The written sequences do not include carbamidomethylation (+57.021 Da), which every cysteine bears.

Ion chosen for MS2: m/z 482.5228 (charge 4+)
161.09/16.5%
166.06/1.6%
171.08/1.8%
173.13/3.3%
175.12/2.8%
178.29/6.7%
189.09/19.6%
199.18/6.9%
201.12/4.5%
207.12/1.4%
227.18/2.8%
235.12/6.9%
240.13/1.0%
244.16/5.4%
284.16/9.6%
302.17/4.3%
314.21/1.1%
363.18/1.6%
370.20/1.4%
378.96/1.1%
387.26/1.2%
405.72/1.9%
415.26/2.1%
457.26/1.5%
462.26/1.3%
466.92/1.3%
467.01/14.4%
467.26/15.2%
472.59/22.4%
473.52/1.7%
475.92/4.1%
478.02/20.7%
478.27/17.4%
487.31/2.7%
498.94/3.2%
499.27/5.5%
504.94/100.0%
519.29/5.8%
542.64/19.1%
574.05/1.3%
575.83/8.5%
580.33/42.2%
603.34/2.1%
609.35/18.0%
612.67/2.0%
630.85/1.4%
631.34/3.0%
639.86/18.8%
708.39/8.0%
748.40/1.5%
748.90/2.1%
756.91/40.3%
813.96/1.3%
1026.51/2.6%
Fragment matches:
175.12,y1 +R
487.31,y4 +VGR
244.16,y4++
370.20,y6++ +HD
405.72,y7++ +A
462.26,y8++ +I
519.29,y9++ +N
575.83,y10++ +L
639.86,y11++ +Q
708.39,y12++ +H
472.59,y12+++
756.91,y13++ +P
504.94,y13+++
542.64,y14+++ +I
580.33,y15+++ +L
609.35,y16+++ +S
457.26,y16++++
189.09,b2 +TS
302.17,b3 +L
415.26,b4 +I
630.85,y11-H2O++
748.40,y13-NH3++
171.08,b2-H2O
284.16,b3-H2O
161.09,a2
387.26,a4
478.02,precursor-H2O++++
478.27,precursor-NH3++++
173.13,internal-SL-CO
199.18,internal-LI-CO
201.12,internal-SL
207.12,internal-PH-CO
227.18,internal-LI
235.12,internal-PH
314.21,internal-SLI
363.18,internal-PHQ
748.90,y13-NH3++ 13C
Peptide matches:
- TSLIPHQLNIAHDVGRR (confidence 0.99)
Modified residues: none
Precursor mass error: +3.8 ppm
Explained intensity: 86%
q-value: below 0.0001
Taxon: Escherichia coli

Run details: Species sampled: Escherichia coli. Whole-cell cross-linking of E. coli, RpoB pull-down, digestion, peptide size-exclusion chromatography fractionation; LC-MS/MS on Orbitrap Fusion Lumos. Conditions of this sample: fraction: peptide SEC fraction 10. Proteolysis was carried out with trypsin. The measurements used Orbitrap Fusion Lumos as the mass spectrometer and HCD for fragmentation.